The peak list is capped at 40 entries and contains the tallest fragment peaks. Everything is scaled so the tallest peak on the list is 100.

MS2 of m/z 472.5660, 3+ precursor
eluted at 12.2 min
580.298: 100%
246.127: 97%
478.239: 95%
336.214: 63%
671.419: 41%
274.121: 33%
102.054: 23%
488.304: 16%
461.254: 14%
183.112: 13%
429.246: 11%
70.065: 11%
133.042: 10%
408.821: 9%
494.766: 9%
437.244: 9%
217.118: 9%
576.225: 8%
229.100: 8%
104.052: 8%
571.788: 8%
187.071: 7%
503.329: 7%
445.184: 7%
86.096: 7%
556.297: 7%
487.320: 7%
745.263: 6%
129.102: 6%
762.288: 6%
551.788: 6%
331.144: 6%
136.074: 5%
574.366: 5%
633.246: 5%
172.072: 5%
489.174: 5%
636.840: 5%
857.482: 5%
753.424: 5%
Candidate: C[+39.9949]IGNMGEPASLKR
Certainty: fairly confident
Alternatives: nothing close
Theoretical neutral mass: 1414.6697 Da
Error: +4.6 ppm
Neutral mass: 1414.676 Da
Residues the ladder does not order: G6-E7, S10-R13
Peak annotations: 70.065 (immonium P), 86.096 (immonium L/I), 102.054 (immonium E), 104.052 (immonium M), 172.072 (internal GN), 187.071 (internal GE), 229.100 (a2), 336.214 (y6^2+), 429.246 (y8^2+), 494.766 (y9^2+), 503.329 (y4), 551.788 (y10^2+), 571.788 (y11-17^2+), 574.366 (y5), 580.298 (y11^2+), 636.840 (y12^2+), 671.419 (y6), 745.263 (b7), 857.482 (y8)

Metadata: Digested with trypsin. Which fragmentation method? CID.